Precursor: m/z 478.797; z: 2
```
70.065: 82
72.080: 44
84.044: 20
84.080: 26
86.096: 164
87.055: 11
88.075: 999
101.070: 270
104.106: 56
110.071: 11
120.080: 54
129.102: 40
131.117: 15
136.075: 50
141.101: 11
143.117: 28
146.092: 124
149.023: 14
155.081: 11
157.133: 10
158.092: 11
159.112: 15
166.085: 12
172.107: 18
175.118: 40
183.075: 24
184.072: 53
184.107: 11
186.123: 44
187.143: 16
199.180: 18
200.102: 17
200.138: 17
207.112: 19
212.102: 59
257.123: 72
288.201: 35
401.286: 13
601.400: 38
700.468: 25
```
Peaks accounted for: immonium V = 72.08, immonium Q-NH3 = 84.04, immonium L/I = 86.10, a1 = 101.07, y1-NH3 = 158.09, y1 = 175.12, b2 = 257.12, y2 = 288.20, y3 = 401.29, y5 = 601.40, y6 = 700.47
What it could be:
* (cam)-AQVSLLIR | moderate, 75%
* something unlisted | very weak, 25%

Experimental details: For digestion, trypsin was used. Tandem mass spectra were obtained by HCD.